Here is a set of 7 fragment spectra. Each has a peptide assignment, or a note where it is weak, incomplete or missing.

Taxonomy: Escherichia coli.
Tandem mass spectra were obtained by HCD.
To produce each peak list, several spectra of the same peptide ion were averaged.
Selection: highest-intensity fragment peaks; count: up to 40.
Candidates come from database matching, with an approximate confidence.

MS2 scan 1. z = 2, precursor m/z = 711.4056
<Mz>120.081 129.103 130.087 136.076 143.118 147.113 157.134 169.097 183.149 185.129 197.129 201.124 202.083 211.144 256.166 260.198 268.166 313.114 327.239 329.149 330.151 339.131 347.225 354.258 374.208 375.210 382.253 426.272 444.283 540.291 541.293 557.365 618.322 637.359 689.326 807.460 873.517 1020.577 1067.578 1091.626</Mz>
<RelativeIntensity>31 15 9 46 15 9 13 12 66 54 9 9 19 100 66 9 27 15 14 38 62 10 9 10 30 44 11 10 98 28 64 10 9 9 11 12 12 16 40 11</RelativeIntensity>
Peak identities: y1 147.113, y5 637.359, y7 807.460, y9 1067.578, b2 185.129, b3 256.166, y1-H2O 129.103, y1-NH3 130.087, a2 157.134, internal-AVP 268.166, imm. F 120.081, imm. Y 136.076
Shortlist:
#1 IAAVPYGITFIEK (99%)
PTMs: none
Intensity explained: 31%

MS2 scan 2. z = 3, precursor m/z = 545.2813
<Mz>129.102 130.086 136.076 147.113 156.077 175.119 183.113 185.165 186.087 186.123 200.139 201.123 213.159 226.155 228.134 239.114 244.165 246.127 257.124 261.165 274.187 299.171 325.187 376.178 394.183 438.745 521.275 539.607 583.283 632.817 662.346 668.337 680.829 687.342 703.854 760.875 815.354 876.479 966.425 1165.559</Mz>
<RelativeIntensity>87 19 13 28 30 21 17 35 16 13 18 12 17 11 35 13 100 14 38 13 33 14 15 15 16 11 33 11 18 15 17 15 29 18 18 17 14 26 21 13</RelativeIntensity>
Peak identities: y1 156.077, y2 257.124, y3 394.183, y8 966.425, y10 1165.559, y10²⁺ 583.283, y11²⁺ 632.817, y12²⁺ 668.337, y13²⁺ 703.854, y14²⁺ 760.875, b2 228.134, b3 299.171, y2-H2O 239.114, y3-H2O 376.178, a2 200.139, p-NH3³⁺ 539.607
Shortlist:
#1 INAAVAKDDTQIHTH (99%)
PTMs: none
Intensity explained: 33%

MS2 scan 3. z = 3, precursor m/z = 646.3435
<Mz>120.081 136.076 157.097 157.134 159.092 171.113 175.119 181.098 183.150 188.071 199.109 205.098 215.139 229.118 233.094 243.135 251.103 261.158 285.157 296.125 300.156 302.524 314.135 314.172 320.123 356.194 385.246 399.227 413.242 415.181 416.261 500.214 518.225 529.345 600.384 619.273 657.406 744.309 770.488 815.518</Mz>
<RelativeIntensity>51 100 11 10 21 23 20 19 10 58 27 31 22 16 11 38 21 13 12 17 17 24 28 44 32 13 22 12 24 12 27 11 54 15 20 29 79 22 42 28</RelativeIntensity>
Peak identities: y1 175.119, y4 416.261, y5 529.345, y6 600.384, y7 657.406, y8 770.488, a2 157.134, internal-SAII 385.246, imm. Y 136.076
Shortlist:
#1 IAGTGSDMYSAIIGAIGALR (90%)
PTMs: none
Intensity explained: 31%

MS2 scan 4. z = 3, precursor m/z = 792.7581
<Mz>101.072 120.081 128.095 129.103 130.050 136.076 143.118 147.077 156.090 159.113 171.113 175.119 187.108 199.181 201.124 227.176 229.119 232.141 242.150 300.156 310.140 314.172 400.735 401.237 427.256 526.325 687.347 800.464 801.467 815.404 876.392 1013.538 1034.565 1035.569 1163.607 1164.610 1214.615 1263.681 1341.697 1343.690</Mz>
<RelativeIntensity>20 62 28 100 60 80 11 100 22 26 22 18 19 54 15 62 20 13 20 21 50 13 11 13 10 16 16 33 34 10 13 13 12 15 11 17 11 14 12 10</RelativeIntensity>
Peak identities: y1 147.077, y2 310.140, b2 227.176, b5 526.325, y1-NH3 130.050, b15-H2O²⁺ 800.464, a2 199.181, internal-LS 201.124, internal-VE 229.119, internal-VEA 300.156, internal-EAL 314.172, imm. Q 101.072, imm. F 120.081, imm. Y 136.076
Shortlist:
#1 ILVEALSPGVKPHYLFSSQYQ (60%)
#2 something else (40%)

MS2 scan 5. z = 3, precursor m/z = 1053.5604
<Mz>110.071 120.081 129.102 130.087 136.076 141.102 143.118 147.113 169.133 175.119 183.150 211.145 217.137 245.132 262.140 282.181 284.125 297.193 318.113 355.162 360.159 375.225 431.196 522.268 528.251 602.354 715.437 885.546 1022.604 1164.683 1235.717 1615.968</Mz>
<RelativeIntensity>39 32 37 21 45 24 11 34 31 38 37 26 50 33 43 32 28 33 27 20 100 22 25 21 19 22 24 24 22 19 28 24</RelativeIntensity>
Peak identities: y1 147.113, y2 262.140, y3 375.225, y5 602.354, y6 715.437, y8 885.546, y9 1022.604, y11 1164.683, y12 1235.717, y16 1615.968, b2 245.132, b3 360.159, b4 431.196, b5 528.251, y1-H2O 129.102, y1-NH3 130.087, a2 217.137, internal-PL-CO 183.150, internal-PL 211.145, internal-PLA 282.181, internal-DAP 284.125, internal-MDA 318.113, internal-DAPA 355.162, imm. H 110.071, imm. Y 136.076
Shortlist:
#1 IMDAPAPGGLGGTYAGNPLAVAAAHAVLNIIDK (90%)
PTMs: none
Intensity explained: 81%

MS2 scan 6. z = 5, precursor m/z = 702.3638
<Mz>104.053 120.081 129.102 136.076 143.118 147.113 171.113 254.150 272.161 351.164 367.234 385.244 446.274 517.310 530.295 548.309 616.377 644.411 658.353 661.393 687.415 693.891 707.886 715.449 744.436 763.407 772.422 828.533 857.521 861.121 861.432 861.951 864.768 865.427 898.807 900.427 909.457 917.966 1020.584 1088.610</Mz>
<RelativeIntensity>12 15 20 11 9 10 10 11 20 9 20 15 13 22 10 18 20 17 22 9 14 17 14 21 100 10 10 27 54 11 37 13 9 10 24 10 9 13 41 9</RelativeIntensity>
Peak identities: y1 147.113, y12²⁺ 658.353, y13²⁺ 707.886, y23³⁺ 861.121, y24³⁺ 898.807, b6²⁺ 351.164, b15²⁺ 861.432, b16²⁺ 917.966, y1-H2O 129.102, y8-NH3 865.427, y14-NH3²⁺ 763.407, imm. M 104.053, imm. F 120.081
Shortlist:
#1 KETNNNILTDAHIEQIMQVFASKEDVAHLAK (90%)
PTMs: none
Intensity explained: 28%

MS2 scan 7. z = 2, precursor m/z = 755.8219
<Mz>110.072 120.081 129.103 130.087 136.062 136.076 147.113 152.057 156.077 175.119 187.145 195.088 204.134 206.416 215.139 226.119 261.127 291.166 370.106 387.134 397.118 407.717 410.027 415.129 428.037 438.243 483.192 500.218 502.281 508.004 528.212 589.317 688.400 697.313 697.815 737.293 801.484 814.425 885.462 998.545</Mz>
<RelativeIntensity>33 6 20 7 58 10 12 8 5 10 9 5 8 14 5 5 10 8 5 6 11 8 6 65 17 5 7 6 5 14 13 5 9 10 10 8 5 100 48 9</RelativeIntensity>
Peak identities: y1 156.077, y6 737.293, imm. H 110.072, imm. F 120.081
Shortlist:
#1 ISN[Deamidated]EESISAM[Oxidation]FEH (60%)
#2 something else (40%)